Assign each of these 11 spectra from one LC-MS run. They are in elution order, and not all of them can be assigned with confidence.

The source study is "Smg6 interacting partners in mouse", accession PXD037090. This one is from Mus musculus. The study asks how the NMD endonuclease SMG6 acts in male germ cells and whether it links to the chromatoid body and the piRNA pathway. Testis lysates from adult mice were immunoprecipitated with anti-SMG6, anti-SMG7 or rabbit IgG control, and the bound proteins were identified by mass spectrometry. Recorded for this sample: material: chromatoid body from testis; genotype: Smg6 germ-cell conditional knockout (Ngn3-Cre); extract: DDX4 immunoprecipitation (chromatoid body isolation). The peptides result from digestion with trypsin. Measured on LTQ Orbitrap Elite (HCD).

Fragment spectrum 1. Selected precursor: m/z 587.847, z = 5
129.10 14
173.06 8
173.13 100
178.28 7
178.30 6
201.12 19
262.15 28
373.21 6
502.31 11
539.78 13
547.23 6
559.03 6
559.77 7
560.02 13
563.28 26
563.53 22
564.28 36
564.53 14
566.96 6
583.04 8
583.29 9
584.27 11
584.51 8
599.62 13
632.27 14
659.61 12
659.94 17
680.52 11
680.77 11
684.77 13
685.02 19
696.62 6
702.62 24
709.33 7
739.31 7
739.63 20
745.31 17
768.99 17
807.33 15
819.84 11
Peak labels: 262.15 [y2], 819.84 [y15²⁺], 659.61 [y18³⁺], 702.62 [y19³⁺], 745.31 [y20³⁺], 768.99 [y21³⁺], 807.33 [y22³⁺], 201.12 [b2], 173.13 [a2], 659.94 [y18³⁺ iso1]
Proposed sequence: SLNGGSDAQESNHPQHN[Ammonia-loss]GDSNEDGKDSR
Confidence: 0.10
Close rivals: SLNGGSDAQESNHPQHNGDSN[Ammonia-loss]EDGKDSR (confidence 0.10); SLNGGSDAQESNHPQ[Ammonia-loss]HNGDSNEDGKDSR (confidence 0.10)
The doubt is over which residue is modified.

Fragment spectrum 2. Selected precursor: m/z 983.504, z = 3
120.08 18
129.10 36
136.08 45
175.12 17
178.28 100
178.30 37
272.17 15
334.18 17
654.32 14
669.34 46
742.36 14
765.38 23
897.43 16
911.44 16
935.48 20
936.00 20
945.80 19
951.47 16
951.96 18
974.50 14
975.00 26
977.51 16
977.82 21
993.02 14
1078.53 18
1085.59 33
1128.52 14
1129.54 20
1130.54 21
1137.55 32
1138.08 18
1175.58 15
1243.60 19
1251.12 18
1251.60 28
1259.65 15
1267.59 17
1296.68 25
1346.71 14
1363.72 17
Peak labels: 935.48 [y16²⁺], 993.02 [y17²⁺], 1251.12 [y21²⁺], 334.18 [b3], 1078.53 [b9], 129.10 [y1-H2O], 1363.72 [y12-H2O], 669.34 [b11-NH3²⁺], 974.50 [b16-NH3²⁺], 1175.58 [b20-NH3²⁺], 1267.59 [b22-NH3²⁺], 977.51 [precursor-NH3³⁺], 136.08 [immonium Y], 975.00 [b16-NH3²⁺ iso1]
Proposed sequence: LGYLDLC[Carbamidomethyl]KDYLPDRELVSSESPHLK via the M+1 peak
Confidence: 0.60

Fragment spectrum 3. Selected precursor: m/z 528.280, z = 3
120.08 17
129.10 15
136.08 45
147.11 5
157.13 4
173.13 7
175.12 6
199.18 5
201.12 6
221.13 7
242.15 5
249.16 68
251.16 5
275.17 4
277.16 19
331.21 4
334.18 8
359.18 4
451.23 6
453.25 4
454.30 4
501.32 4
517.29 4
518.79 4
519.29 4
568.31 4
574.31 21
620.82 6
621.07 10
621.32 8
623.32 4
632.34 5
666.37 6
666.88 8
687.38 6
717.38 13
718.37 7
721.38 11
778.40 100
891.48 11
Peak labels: nothing assigned
Proposed sequence: no peptide assigned

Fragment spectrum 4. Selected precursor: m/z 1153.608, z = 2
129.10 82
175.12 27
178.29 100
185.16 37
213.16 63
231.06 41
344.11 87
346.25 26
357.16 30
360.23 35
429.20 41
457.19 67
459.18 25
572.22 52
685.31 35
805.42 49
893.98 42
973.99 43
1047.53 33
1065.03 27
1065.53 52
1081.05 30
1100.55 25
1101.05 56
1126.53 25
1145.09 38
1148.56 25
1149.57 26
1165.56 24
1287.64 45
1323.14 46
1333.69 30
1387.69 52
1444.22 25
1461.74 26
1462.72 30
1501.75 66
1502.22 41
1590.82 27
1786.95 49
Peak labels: 346.25 [y3], 805.42 [y7], 1148.56 [y10], 1461.74 [y13], 213.16 [b2], 360.23 [b3], 129.10 [y1-H2O], 185.16 [a2], 1149.57 [y10 iso1]
Proposed sequence: VLFC[Carbamidomethyl]PVKEALEVDWSGEKAK via the M+1 peak
Confidence: 0.85
Bonds covered: 6 of 19
Protein match: SUMO-activating enzyme subunit 1 (Sae1, Q9R1T2)

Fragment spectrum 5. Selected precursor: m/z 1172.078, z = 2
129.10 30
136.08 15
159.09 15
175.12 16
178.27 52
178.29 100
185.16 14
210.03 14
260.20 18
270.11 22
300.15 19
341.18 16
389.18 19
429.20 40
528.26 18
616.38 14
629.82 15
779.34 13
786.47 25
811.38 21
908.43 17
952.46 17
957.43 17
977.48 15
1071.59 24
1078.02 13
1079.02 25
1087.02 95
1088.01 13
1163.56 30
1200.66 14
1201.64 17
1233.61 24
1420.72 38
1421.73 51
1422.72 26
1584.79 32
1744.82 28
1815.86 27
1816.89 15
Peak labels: 175.12 [y1], 616.38 [y5], 786.47 [y7], 1071.59 [y10], 1200.66 [y11], 1420.72 [y13], 300.15 [b3], 429.20 [b4], 528.26 [b5], 136.08 [immonium Y], 1421.73 [y13 iso1]
Proposed sequence: ADIEVAC[Carbamidomethyl]YGYEGIDAVKEALR via the M+1 peak
Confidence: 0.90
Bonds covered: 9 of 20
Protein match: Eukaryotic translation initiation factor 2 subunit 1 (Eif2s1, Q6ZWX6)

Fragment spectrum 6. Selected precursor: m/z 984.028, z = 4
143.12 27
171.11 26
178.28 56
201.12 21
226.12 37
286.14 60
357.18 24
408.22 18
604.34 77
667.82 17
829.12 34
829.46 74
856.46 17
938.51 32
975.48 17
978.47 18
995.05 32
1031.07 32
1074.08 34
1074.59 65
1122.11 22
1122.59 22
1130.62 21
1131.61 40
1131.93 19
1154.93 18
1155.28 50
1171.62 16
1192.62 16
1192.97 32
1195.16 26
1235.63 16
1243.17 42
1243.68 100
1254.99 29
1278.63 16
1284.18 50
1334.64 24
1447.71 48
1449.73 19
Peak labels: 408.22 [y3], 604.34 [y5], 938.51 [y16²⁺], 995.05 [y17²⁺], 1074.08 [y19²⁺], 1130.62 [y20²⁺], 1243.17 [y23²⁺], 829.12 [y23³⁺], 1154.93 [y33³⁺], 171.11 [b2], 286.14 [b3], 357.18 [b4], 1334.64 [b14], 667.82 [b14²⁺], 1447.71 [b15], 1122.11 [y20-NH3²⁺], 143.12 [a2], 201.12 [internal-LS], 226.12 [internal-PGA], 829.46 [y23³⁺ iso1], 1074.59 [y19²⁺ iso1], 1243.68 [y23²⁺ iso1]
Proposed sequence: VADALANAAGHLDDLPGALSALSDLHAHKLRVDPVNFK via the M+1 peak
Confidence: 0.90
Bonds covered: 12 of 37

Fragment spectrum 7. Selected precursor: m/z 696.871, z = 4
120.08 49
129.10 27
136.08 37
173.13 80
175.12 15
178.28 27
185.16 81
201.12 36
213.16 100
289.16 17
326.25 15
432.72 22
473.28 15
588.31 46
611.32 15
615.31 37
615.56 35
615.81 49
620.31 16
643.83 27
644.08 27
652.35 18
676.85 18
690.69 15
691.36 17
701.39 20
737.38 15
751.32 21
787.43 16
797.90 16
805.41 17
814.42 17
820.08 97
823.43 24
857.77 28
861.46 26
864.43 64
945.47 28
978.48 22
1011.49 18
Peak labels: 175.12 [y1], 652.35 [y4], 864.43 [y6], 432.72 [y6²⁺], 978.48 [y7], 820.08 [y19³⁺], 615.31 [y19⁴⁺], 857.77 [y20³⁺], 213.16 [b2], 326.25 [b3], 185.16 [a2], 136.08 [immonium Y], 615.56 [y19⁴⁺ iso1], 615.81 [y19⁴⁺ iso2]
Proposed sequence: LVLPMIKEHIMQMLQNPDWKYR via the M+1 peak
Confidence: 0.90
Bonds covered: 6 of 21
Protein match: Importin-5 (Ipo5, Q8BKC5)

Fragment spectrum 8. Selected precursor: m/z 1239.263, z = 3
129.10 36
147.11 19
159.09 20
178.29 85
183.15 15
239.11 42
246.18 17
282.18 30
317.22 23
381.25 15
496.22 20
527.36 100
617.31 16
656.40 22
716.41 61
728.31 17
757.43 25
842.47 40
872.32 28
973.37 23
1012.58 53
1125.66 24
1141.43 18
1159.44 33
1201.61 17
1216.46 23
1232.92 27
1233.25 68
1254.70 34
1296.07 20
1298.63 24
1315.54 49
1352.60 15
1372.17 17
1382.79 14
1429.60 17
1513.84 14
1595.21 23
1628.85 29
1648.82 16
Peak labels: 147.11 [y1], 246.18 [y2], 317.22 [y3], 527.36 [y5], 656.40 [y6], 842.47 [y7], 1012.58 [y9], 1125.66 [y10], 1254.70 [y11], 1382.79 [y12], 1513.84 [y13], 757.43 [y13²⁺], 1628.85 [y14], 239.11 [b2], 496.22 [b4], 872.32 [b7], 973.37 [b8], 1159.44 [b9], 1216.46 [b10], 1315.54 [b11], 1296.07 [b23²⁺], 1352.60 [b24²⁺], 1595.21 [b28²⁺], 129.10 [y1-H2O], 1141.43 [b9-H2O], 1233.25 [precursor-H2O³⁺], 282.18 [internal-PLA], 381.25 [internal-PLAV], 159.09 [immonium W]
Proposed sequence: HTQESC[Carbamidomethyl]ETWGVN[Deamidated]GETGTLVDMKELGIWEPLAVK
Confidence: 0.85
Bonds covered: 19 of 32
Protein match: T-complex protein 1 subunit gamma (Cct3, P80318)

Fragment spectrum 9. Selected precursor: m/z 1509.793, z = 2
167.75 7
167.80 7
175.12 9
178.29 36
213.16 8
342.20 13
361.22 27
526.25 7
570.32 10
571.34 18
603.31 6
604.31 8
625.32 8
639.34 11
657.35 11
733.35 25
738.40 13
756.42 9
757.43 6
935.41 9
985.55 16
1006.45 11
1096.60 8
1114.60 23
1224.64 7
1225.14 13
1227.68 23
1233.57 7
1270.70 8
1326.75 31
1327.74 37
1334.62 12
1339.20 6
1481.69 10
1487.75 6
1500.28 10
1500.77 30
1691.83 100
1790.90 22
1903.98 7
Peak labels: 175.12 [y1], 361.22 [y3], 604.31 [y5], 733.35 [y6], 935.41 [y8], 1006.45 [y9], 1233.57 [y11], 1334.62 [y12], 1481.69 [y13], 1691.83 [y15], 1790.90 [y16], 1903.98 [y17], 1224.64 [y22²⁺], 213.16 [b2], 342.20 [b3], 570.32 [b5], 657.35 [b6], 756.42 [b7], 985.55 [b9], 1114.60 [b10], 1227.68 [b11], 1326.75 [b12], 639.34 [b6-H2O], 738.40 [b7-H2O], 1096.60 [b10-H2O], 1500.28 [precursor-H2O²⁺], 1500.77 [precursor-NH3²⁺], 1225.14 [y22²⁺ iso1]
Proposed sequence: VLELDSVKTEIVPLFTNLASDEQDSVR via the M+1 peak
Confidence: 0.99
Bonds covered: 18 of 26
Protein match: Serine/threonine-protein phosphatase 2A 65 kDa regulatory subunit A beta isoform (Ppp2r1b, Q7TNP2)

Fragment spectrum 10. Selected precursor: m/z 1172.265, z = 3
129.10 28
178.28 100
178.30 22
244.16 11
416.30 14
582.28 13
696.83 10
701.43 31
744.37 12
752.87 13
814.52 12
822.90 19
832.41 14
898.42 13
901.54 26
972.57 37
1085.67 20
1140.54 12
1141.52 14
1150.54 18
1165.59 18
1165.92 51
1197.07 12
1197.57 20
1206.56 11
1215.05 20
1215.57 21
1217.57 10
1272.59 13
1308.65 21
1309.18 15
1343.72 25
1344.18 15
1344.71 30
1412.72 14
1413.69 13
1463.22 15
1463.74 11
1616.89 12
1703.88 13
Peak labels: 416.30 [y3], 701.43 [y6], 814.52 [y7], 901.54 [y8], 972.57 [y9], 1085.67 [y10], 1616.89 [y14], 1703.88 [y15], 1343.72 [y25²⁺], 898.42 [b9], 582.28 [b12²⁺], 752.87 [b15²⁺], 129.10 [y1-H2O], 822.90 [b17-H2O²⁺], 1165.59 [precursor-H2O³⁺], 1165.92 [precursor-NH3³⁺]
Proposed sequence: ETSSALTHAGAHLDLSAFSSWEELASLGLDRLK via the M+2 peak
Confidence: 0.90
Bonds covered: 12 of 32
Protein match: Splicing factor 3A subunit 3 (Sf3a3, Q9D554)

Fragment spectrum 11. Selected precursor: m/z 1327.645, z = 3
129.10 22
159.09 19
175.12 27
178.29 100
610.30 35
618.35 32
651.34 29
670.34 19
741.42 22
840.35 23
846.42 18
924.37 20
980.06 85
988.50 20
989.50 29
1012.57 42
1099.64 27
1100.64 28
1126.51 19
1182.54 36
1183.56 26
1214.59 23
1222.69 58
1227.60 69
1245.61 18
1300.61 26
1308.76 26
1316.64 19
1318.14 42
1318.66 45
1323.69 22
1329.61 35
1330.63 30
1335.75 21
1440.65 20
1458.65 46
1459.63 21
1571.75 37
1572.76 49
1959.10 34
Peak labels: 175.12 [y1], 610.30 [y5], 840.35 [y7], 1182.54 [y11], 1329.61 [y12], 1458.65 [y13], 1571.75 [y14], 1245.61 [b13], 1440.65 [y13-H2O], 1227.60 [b13-H2O], 989.50 [b20-NH3²⁺], 1572.76 [y14 iso1]
Proposed sequence: GGGKTEVMVTEGVTTVAYTLDEGLIEFGTAIDDGNYTR via the M+1 peak
Confidence: 0.60